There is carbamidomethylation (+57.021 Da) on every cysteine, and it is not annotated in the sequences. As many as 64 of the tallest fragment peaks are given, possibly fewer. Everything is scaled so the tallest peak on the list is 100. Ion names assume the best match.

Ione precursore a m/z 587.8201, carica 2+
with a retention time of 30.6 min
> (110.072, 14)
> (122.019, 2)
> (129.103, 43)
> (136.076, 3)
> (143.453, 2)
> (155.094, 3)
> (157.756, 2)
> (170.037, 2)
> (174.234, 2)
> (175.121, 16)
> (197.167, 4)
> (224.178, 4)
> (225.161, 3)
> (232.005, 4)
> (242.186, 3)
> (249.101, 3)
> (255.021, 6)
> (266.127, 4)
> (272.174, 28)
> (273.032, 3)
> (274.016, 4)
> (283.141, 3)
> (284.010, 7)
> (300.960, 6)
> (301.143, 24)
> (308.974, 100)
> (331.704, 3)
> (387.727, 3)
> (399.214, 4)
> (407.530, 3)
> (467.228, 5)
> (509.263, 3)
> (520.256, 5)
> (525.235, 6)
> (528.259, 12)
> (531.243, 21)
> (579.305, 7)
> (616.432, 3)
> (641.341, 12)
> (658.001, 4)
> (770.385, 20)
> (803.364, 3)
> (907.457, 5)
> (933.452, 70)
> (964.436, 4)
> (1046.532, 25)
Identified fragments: y1 = 175.121; y3 = 399.214; y4 = 528.259; y5 = 641.341; y6 = 770.385; y7 = 933.452; y7++ = 467.228; y8 = 1046.532; b2 = 242.186; b2-H2O = 224.178; b2-NH3 = 225.161; precursor-NH3++ = 579.305; imm. H = 110.072; imm. Y = 136.076
Likeliest peptide: KLYELESHR
Certainty: 0.99
Chemical formula: C52H83N15O16 | Share of listed intensity explained: 38% | Cleavages seen: 7 of 8 | Source protein: Intraflagellar transport protein 74 homolog (IFT74, Q96LB3) | Position in protein: 280-288 | Organism: Homo sapiens | Order not shown by the fragments: S7-H8

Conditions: Organism: Homo sapiens. Fragmentation technique: HCD.